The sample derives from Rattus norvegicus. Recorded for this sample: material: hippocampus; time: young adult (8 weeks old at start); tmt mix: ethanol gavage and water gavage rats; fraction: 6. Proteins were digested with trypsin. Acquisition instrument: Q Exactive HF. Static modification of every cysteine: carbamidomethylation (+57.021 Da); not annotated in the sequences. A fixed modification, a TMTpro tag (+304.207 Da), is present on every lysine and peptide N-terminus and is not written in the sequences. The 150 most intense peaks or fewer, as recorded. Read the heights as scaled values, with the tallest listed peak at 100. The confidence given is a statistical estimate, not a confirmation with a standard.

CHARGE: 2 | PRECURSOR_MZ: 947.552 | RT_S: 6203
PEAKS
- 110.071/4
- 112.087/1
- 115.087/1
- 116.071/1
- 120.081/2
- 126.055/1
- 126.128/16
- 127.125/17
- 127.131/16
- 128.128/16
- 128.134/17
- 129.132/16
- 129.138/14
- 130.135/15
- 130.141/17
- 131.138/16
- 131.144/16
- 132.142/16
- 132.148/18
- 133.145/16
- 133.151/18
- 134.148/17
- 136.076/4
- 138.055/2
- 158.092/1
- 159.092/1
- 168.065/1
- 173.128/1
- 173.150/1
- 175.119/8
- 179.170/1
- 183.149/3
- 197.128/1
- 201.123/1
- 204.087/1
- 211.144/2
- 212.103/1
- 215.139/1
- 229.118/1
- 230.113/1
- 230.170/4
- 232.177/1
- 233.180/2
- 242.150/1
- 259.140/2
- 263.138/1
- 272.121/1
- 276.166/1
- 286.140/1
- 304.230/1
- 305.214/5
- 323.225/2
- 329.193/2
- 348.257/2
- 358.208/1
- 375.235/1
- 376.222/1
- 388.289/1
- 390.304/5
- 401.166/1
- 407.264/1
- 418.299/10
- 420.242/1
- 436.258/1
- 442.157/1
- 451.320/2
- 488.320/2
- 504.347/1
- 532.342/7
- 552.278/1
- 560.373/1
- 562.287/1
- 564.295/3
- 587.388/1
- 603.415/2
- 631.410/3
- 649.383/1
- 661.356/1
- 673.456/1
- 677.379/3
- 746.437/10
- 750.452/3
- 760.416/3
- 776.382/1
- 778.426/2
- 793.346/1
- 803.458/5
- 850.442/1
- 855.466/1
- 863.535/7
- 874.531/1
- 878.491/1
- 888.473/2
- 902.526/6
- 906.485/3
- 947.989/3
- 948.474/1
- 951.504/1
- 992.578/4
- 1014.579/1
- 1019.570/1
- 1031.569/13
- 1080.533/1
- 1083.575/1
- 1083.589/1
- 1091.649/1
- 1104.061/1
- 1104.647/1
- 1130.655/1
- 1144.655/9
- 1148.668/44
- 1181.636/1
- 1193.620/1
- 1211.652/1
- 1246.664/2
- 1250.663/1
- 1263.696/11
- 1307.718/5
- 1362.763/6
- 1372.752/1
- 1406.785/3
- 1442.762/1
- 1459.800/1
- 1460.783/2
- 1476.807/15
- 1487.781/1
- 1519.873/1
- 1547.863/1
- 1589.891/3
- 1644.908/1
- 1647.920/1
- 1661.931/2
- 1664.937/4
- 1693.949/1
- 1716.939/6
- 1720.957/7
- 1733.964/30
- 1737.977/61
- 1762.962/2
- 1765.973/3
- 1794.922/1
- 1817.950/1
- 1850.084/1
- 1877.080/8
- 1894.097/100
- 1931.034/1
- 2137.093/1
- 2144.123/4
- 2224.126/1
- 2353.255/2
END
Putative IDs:
- LNVDGVEIYVIVTR: 99%
PTMs: only the fixed ones
Elemental formula: C80[13C]7H145N19[15N]2O25
Theoretical neutral mass: 1893.0896 Da
Bonds covered: 13 of 13
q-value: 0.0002
Observed mass: 1893.089 Da
Peak annotations: 112.087 immonium R-NH3, 126.128 tag reporter, 127.125 tag reporter, 127.131 tag reporter, 128.128 tag reporter, 128.134 tag reporter, 129.132 tag reporter, 129.138 tag reporter, 130.135 tag reporter, 130.141 tag reporter, 131.138 tag reporter, 131.144 tag reporter, 132.142 tag reporter, 132.148 tag reporter, 133.145 tag reporter, 133.151 tag reporter, 134.148 tag reporter, 136.076 immonium Y, 158.092 y1-NH3, 175.119 y1, 259.140 y2-NH3, 276.166 y2, 286.140 int GVE, 305.214 whole tag, 358.208 y3-NH3, 375.235 y3, 376.222 int IYV, 390.304 a1, 401.166 int DGVE, 418.299 b1, 488.320 y4, 504.347 a2, 532.342 b2, 587.388 y5, 603.415 a3, 631.410 b3, 746.437 b4, 750.452 y6, 803.458 b5, 863.535 y7, 874.531 a6, 902.526 b6, 992.578 y8, 1031.569 b7, 1091.649 y9, 1130.655 y10-H2O, 1144.655 b8, 1148.668 y10, 1246.664 y11-NH3, 1263.696 y11, 1307.718 b9, 1362.763 y12, 1406.785 b10, 1476.807 y13, 1519.873 b11, 1894.097 p